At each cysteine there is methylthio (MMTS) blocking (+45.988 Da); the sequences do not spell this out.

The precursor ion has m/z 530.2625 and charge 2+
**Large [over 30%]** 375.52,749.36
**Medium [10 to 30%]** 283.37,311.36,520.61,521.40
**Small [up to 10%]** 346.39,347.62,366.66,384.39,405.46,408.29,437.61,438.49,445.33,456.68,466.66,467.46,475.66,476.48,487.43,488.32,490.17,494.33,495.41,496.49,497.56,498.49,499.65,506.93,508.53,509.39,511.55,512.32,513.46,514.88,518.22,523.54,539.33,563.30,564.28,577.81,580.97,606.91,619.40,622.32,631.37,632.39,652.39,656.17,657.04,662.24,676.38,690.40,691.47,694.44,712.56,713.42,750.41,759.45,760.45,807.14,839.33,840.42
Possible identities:
#1 FYPLTGM(ox)SK - near certain, 99%
Elemental formula: C49H74N10O14S
Precursor mass error: -0.2 ppm
Intensity explained: 60%
Fragment matches: y4 438.49 | y5 539.33 | y6 652.39 | y7 749.36 | y7²⁺ 375.52 | b2 311.36 | b5 622.32 | a2 283.37 | y7+i 750.41

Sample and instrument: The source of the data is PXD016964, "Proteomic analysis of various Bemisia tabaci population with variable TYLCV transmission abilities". Organism(s): Bemisia tabaci. Whole-body proteomes of nine laboratory-reared whitefly populations from two cryptic species (MEAM1 and MED) differing in their ability to transmit Tomato yellow leaf curl virus were compared. The aim was to find insect and bacterial symbiont proteins associated with efficient virus transmission, with three biological and three technical replicates per population. For digestion, trypsin was used. Data were collected on LTQ Orbitrap Velos. Fragment masses are of low resolution, good to about 0.5 m/z.